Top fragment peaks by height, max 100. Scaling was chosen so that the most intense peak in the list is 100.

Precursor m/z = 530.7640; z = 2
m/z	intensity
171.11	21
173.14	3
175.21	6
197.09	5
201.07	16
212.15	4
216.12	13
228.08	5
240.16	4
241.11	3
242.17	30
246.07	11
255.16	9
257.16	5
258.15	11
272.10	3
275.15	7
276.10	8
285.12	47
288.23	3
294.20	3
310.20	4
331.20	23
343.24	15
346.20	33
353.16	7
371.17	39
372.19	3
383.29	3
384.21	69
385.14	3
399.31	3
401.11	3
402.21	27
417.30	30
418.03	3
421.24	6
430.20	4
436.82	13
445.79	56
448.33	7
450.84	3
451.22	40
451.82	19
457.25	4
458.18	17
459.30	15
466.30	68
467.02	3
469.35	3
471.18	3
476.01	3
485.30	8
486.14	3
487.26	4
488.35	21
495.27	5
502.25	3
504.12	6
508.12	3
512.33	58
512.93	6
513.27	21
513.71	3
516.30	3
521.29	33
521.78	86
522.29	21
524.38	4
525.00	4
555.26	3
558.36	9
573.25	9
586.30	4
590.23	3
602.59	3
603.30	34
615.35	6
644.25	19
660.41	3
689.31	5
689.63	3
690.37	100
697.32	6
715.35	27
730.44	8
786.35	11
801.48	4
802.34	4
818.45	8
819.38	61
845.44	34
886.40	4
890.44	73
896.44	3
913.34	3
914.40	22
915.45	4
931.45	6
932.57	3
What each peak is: 275.15 is y2 +QK, 346.20 is y3 +A, 417.30 is y4 +A, 488.35 is y5 +A, 603.30 is y6 +D, 690.37 is y7 +S, 819.38 is y8 +E, 890.44 is y9 +A, 445.79 is y9 2+, 171.11 is b2 +GL, 242.17 is b3 +A, 371.17 is b4 +E, 458.18 is b5 +S, 573.25 is b6 +D, 644.25 is b7 +A, 715.35 is b8 +A, 786.35 is b9 +A, 914.40 is b10 +Q, 257.16 is y2-H2O, 258.15 is y2-NH3, 586.30 is y6-NH3, 436.82 is y9-H2O 2+, 353.16 is b4-H2O, 555.26 is b6-H2O, 697.32 is b8-H2O, 896.44 is b10-H2O, 343.24 is a4, 521.78 is p-H2O 2+, 372.19 is b4 isotope, 915.45 is b10 isotope
Peptide call: GLAESDAAAQK [0.99]
PTMs: none
Monoisotopic mass: 1059.5197 Da
Bonds covered: 9 of 10
Protein: Major facilitator superfamily (MFS) profile domain-containing protein (AB1Y20_004001, A0AB34J8P4)
Protein positions: 414-424
Neutral mass: 1059.513 Da
Order not fixed by the main ion series: G1-L2

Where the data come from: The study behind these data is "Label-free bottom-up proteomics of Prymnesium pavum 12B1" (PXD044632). The specimen is from Prymnesium parvum. Sample details: strain: 12B1; material: lyophilized cell pellet; extract: tryptic peptides (urea/SDS lysate). Proteins were digested with trypsin. The fragmentation method was CID, and the measurements were made on Orbitrap Fusion. Fragment masses are of low resolution, good to about 0.5 m/z.